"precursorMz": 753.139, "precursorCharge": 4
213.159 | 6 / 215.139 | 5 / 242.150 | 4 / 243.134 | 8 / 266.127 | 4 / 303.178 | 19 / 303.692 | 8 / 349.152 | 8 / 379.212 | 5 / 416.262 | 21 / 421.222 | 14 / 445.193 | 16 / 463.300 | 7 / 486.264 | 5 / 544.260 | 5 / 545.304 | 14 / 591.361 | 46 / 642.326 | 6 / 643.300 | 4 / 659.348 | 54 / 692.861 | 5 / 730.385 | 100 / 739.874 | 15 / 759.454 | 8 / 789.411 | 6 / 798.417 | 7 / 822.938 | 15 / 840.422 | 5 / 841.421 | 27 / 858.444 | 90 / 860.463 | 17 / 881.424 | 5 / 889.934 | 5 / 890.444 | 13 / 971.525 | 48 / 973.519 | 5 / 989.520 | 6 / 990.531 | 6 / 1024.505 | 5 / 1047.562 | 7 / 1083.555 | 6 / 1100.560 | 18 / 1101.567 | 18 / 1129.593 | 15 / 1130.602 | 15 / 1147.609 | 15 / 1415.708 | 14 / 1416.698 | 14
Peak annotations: y(2) = 303.18 | y(3) = 416.26 | y(4) = 545.30 | y(5) = 659.35 | y(6) = 730.39 | y(7) = 858.44 | y(8) = 971.53 | y(8)^2 = 486.26 | y(9) = 1100.56 | y(12) = 1415.71 | b(2) = 213.16 | b(4) = 463.30 | b(5) = 591.36 | b(7) = 759.45 | b(11) = 1147.61 | b(16)^2 = 841.42 | y(5)-17 = 642.33 | y(7)-18 = 840.42 | y(9)-17 = 1083.56 | b(11)-18 = 1129.59 | b(14)-17^2 = 739.87 | b(15)-17^2 = 789.41 | b(17)-18^2 = 889.93 | b(17)-17^2 = 890.44 | int(LE-28) = 215.14 | int(IQ) = 242.15 | int(LE) = 243.13 | int(HQ) = 266.13 | int(YGQ) = 349.15 | int(SDLE) = 445.19 | y(9) 13C = 1101.57 | b(11)-18 13C = 1130.60
Best candidate: VLIHQPATEGTYGQVSDLEIQANEIQR, probability 0.99
Theoretical neutral mass: 3008.5203 Da; Share of listed intensity explained: 83%; Protein: ATP-dependent Clp protease proteolytic subunit (clpP, A0A9R0UC39); Location: 138-164; Organism: Amycolatopsis mediterranei; Order taken from the database: V1-L2, I3-H4, P6-A7, T8-T11, Y12-V15, D17-L18, Q26-R27

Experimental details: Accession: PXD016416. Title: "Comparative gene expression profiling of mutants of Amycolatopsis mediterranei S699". The sample is from Amycolatopsis mediterranei S699. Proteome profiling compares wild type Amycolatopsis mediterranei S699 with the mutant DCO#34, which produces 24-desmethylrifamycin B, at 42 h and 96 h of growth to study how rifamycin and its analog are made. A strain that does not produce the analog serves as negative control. Experimental condition: material: cells. Enzymatic digestion was performed using trypsin. Instrument | Q Exactive.